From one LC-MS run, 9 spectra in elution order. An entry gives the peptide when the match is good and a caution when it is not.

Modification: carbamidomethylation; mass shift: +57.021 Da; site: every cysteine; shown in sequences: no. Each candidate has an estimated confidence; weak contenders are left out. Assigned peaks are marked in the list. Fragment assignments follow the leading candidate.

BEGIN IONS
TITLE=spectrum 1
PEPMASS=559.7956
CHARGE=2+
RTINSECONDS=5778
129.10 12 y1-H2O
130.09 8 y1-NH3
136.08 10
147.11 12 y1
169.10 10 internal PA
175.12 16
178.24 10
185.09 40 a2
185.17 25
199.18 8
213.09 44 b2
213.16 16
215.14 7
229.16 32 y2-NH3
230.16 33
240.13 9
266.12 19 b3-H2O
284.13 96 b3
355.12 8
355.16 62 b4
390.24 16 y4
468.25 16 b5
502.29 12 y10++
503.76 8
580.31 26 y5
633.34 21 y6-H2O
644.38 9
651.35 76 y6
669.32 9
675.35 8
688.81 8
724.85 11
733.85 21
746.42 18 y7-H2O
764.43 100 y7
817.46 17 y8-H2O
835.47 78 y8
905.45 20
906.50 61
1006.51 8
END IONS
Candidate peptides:
1) DPAAIAW[Trp->Kynurenin]GSVK (confidence 90%)
Bonds covered: 8 of 10

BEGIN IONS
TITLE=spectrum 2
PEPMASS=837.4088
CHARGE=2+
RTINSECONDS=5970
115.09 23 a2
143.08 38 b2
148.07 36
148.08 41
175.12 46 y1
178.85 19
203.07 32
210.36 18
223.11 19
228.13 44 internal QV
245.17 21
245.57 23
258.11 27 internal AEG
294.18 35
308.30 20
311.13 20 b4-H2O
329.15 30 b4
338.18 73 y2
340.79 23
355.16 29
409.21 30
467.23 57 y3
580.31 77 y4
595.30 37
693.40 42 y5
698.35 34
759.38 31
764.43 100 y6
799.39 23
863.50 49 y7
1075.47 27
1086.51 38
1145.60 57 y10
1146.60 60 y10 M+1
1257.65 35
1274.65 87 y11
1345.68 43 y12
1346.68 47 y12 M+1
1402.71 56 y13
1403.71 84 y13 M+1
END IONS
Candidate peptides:
1) AAEGAEN[Ammonia-loss]GQVAIIEYR (confidence 50%)
2) AAEGAENGQ[Ammonia-loss]VAIIEYR (confidence 20%)
The peaks do not settle the modification site.

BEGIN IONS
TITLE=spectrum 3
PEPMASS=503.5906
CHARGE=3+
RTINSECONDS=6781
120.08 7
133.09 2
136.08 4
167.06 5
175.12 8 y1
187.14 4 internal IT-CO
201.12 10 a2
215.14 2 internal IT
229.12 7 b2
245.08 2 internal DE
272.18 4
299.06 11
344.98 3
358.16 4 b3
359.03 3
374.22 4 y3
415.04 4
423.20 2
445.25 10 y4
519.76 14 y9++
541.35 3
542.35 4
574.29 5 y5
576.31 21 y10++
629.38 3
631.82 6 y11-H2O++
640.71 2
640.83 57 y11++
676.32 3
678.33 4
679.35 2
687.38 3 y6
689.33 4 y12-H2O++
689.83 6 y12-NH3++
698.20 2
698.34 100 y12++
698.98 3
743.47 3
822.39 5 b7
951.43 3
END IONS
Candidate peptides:
1) IDEITVELEAAQR, carrying a sodium ion in place of a proton (+21.982 Da) at an undetermined site (confidence 90%)

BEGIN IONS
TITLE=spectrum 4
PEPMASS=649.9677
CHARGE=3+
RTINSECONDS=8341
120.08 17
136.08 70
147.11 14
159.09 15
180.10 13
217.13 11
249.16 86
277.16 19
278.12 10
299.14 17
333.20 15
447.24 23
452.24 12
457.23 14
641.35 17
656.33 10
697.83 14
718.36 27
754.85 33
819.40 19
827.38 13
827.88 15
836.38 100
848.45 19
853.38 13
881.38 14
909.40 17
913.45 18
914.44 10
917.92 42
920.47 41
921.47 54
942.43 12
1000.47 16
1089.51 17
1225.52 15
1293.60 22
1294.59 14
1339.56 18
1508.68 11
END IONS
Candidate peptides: none found

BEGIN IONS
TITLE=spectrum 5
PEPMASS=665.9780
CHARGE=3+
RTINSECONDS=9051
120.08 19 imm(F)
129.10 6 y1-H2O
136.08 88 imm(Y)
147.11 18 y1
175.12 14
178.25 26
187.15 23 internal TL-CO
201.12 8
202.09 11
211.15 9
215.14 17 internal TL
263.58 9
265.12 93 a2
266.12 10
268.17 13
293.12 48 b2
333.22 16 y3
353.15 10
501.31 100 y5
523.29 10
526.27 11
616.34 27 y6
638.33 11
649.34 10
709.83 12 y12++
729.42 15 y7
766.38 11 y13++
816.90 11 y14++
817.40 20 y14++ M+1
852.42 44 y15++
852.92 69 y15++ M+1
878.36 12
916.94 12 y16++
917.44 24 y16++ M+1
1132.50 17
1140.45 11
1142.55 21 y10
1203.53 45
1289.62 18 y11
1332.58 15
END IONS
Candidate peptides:
1) YEATLEFFDEIDPASVK with a sodium ion in place of a proton (+21.982 Da); the site is not settled (confidence 90%)

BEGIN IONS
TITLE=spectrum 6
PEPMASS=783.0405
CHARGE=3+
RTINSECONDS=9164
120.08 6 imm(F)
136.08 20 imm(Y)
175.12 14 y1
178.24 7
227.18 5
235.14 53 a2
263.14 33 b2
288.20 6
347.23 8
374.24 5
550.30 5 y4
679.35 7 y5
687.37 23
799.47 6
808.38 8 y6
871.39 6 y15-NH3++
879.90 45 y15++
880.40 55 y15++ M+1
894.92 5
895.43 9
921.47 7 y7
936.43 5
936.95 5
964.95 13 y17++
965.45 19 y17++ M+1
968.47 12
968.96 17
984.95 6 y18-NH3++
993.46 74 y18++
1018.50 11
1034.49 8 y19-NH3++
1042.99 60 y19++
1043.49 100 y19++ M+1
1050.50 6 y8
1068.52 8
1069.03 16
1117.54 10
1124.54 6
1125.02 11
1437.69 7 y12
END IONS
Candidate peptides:
1) VYVGGLPSDATSQELEEIFDR with a sodium ion in place of a proton (+21.982 Da) (unlocalised) (confidence 90%)

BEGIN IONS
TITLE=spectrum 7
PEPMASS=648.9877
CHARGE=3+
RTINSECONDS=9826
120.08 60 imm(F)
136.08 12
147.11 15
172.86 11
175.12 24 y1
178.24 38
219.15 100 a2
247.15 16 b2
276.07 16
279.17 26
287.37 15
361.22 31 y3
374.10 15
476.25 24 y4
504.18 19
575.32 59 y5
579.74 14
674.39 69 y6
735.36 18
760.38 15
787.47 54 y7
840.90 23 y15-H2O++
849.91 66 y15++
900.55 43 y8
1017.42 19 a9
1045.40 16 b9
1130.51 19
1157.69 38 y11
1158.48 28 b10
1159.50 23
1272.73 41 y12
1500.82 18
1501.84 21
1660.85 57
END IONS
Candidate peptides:
1) FVCDLDASVLLVVDSVR, carrying a potassium ion in place of a proton (+37.956 Da) at an undetermined site (confidence 90%)

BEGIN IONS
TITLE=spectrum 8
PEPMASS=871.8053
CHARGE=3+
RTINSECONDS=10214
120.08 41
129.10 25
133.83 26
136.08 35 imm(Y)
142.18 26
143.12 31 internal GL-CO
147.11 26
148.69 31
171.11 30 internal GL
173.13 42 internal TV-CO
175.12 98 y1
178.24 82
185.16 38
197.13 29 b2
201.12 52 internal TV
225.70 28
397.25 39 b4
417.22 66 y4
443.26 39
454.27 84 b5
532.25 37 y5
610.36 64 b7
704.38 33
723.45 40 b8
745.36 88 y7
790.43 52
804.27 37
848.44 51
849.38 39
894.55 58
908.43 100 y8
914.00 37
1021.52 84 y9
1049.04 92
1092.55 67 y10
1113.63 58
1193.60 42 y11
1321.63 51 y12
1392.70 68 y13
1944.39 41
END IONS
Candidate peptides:
1) [Delta:H(2)C(2)]-LGTVGVGLSIAGGIAQTALYNVDGGQR (confidence 85%)
Bonds covered: 15 of 26

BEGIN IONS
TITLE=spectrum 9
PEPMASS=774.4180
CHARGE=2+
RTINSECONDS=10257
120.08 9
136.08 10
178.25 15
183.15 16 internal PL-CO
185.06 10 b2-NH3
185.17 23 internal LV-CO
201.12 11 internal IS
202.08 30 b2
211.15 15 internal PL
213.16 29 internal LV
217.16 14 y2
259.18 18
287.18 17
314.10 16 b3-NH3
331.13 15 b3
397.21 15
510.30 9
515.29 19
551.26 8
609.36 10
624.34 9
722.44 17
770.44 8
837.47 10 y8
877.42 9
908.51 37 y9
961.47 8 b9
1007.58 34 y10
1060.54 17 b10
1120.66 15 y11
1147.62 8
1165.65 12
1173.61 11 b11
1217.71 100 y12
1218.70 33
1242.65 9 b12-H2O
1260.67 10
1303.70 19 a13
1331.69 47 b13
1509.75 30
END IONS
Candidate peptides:
1) SNEPLVADLVISAVV with a sodium ion in place of a proton (+21.982 Da) (unlocalised) (confidence 90%)

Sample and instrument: Derived from Caenorhabditis elegans. Recorded for this sample: material: whole body; genotype: wild type; treatment: Pseudomonas lurida MYb11; time: 12 h post L4 (young adult); medium: peptone-free medium plates. Proteins were subjected to digestion with trypsin. Fragmentation by HCD; spectra measured on Orbitrap Fusion Lumos.